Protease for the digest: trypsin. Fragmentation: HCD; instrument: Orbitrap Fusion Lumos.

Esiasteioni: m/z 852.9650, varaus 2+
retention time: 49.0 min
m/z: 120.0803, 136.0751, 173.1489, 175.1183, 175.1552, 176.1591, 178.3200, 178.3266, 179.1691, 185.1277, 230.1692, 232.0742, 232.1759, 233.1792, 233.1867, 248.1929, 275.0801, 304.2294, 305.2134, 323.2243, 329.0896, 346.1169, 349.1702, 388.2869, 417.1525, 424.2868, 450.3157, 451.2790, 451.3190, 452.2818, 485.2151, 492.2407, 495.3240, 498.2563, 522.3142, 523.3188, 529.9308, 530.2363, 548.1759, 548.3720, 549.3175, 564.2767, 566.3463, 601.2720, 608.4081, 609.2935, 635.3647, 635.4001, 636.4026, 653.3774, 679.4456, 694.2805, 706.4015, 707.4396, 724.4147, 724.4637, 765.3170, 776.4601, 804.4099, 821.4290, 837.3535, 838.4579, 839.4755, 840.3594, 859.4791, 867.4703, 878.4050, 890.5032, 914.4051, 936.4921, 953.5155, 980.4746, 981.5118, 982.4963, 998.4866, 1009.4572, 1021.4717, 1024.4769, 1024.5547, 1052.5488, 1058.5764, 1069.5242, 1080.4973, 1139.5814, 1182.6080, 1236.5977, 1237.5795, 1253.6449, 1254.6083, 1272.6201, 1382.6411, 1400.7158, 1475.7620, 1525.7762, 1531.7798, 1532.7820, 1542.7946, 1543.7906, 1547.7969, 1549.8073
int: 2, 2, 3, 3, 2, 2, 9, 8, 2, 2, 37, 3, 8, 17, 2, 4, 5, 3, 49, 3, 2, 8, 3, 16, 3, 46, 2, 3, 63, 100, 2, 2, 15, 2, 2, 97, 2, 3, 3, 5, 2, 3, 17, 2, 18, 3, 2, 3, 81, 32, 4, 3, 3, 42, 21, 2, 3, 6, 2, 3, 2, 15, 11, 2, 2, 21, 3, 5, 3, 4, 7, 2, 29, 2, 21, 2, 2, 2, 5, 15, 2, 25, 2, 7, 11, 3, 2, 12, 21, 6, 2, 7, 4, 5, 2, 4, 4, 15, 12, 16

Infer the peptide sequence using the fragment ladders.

Precursor m/z = 852.9650, charge = 2+, neutral mass = 1703.915 Da.

y series from the C-terminal end, starting value H2O + H+ (19.018):
y1 451.3190: +432.3012 = K(+304.21)
y2 566.3463: +115.0273 = D
y3 653.3774: +87.0311 = S
y4 724.4147: +71.0373 = A
y5 838.4579: +114.0432 = N
y6 998.4866: +160.0287 = C(+57.02)
y7 1069.5242: +71.0376 = A
y8 1182.6080: +113.0838 = L/I
y9 1253.6449: +71.0369 = A
Step from the last y ion to MH+: 451.28 = F with the terminal +304.21

b series, read from the N-terminus, starting from a proton (1.007):
b1 452.2818: +451.2745 = F with the terminal +304.21
b2 523.3188: +71.0370 = A
b3 636.4026: +113.0838 = L/I
b4 707.4396: +71.0370 = A
b5 867.4703: +160.0307 = C(+57.02)
b6 981.5118: +114.0415 = N
b7 1052.5488: +71.0370 = A
b8 1139.5814: +87.0326 = S
b9 1254.6083: +115.0269 = D
Mass difference, last b ion to MH+ minus H2O: 432.30 = K(+304.21)

(tmtpro)-FALAC(cam)NASDK(tmtpro) is the matched peptide, and its calculated mass is 1703.916 Da. These steps cannot tell L from I.

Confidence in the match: 99%
Fragment assignments: b1 at 452.2818; b2 at 523.3188; b3 at 636.4026; y1 at 451.3190; cleaved tag at 305.2134; a1 at 424.2868; b4 at 707.4396; y3 at 653.3774; b6 at 981.5118; y7 at 1069.5242; y6 at 998.4866; y4 at 724.4147; b5 at 867.4703; b9 at 1254.6083; a3 at 608.4081; y2 at 566.3463; y5 at 838.4579; b7 at 1052.5488; a2 at 495.3240; y9 at 1253.6449; y8 at 1182.6080; a5 at 839.4755; int AC(cam)N at 346.1169; b8 at 1139.5814; a6 at 953.5155; a7 at 1024.5547; int C(cam)N at 275.0801; a4 at 679.4456; int AC(cam)NA at 417.1525; y5-NH3 at 821.4290; int AC(cam) at 232.0742; y4-H2O at 706.4015; b9-H2O at 1236.5977; b9-NH3 at 1237.5795; y2-NH3 at 549.3175; y3-H2O at 635.3647; y6-H2O at 980.4746; F immonium at 120.0803; int AL at 185.1277